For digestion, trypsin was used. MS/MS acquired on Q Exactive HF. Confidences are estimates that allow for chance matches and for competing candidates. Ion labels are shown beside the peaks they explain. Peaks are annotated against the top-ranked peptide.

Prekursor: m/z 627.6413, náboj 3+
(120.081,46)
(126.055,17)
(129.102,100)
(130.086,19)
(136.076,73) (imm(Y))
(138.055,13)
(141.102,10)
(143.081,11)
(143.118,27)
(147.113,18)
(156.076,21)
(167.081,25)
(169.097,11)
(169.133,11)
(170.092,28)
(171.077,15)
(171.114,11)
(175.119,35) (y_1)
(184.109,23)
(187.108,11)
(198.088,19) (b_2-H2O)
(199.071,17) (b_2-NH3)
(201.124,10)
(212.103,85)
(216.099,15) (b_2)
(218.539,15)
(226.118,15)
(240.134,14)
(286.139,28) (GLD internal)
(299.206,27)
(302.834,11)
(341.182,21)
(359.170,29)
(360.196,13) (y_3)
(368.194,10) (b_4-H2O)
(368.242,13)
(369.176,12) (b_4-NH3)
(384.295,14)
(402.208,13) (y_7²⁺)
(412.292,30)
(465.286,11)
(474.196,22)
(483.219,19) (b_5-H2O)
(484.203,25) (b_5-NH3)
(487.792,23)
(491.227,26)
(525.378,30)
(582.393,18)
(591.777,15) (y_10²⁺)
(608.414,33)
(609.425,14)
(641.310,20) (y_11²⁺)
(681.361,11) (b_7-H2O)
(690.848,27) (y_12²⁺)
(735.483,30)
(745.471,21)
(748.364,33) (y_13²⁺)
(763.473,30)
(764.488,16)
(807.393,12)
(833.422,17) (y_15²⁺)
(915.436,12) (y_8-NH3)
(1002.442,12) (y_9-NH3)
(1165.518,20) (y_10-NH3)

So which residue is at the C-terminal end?
It is arginine (R).

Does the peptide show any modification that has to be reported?
None to report.

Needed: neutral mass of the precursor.
1879.902 Da, from (m/z − 1.00728) × 3.

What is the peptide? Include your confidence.
QSGLDVVYSETGREQGR
Estimated probability: 99%

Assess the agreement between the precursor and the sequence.
-0.2 ppm, based on a calculated m/z of 627.6414.

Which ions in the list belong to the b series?
b2.